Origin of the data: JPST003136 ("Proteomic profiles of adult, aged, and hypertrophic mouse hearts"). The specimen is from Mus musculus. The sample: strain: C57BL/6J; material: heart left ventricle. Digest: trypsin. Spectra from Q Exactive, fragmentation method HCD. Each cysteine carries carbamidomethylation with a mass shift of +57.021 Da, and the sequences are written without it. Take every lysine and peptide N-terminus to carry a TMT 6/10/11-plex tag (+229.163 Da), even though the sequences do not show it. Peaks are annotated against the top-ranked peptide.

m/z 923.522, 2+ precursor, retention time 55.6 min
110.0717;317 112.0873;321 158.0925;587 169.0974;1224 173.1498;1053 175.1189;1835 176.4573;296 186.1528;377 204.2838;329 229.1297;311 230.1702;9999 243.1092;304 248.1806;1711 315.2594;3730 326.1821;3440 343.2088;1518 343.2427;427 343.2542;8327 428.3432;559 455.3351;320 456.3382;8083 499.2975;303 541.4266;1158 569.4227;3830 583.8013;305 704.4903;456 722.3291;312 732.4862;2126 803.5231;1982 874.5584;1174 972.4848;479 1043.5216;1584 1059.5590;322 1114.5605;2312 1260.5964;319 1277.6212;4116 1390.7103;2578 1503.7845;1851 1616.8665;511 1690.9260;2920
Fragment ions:
- 175.1189: y1
- 343.2088: y3
- 499.2975: y5
- 972.4848: y10
- 1043.5216: y11
- 1114.5605: y12
- 1277.6212: y13
- 1390.7103: y14
- 1503.7845: y15
- 343.2542: b1
- 456.3382: b2
- 569.4227: b3
- 732.4862: b4
- 803.5231: b5
- 874.5584: b6
- 158.0925: y1-NH3
- 229.1297: y2-NH3
- 326.1821: y3-NH3
- 1260.5964: y13-NH3
- 315.2594: a1
- 428.3432: a2
- 541.4266: a3
- 704.4903: a4
- 169.0974: int. PA
- 243.1092: int. NQ
- 112.0873: imm(R-NH3)
- 230.1702: intact tag
Peptide call: LLIYAASNQGSGVPAR
Estimated confidence: confident
Elemental formula: C79[13C]4H137N22[15N]O24; Backbone bonds with an ion: 9 of 15; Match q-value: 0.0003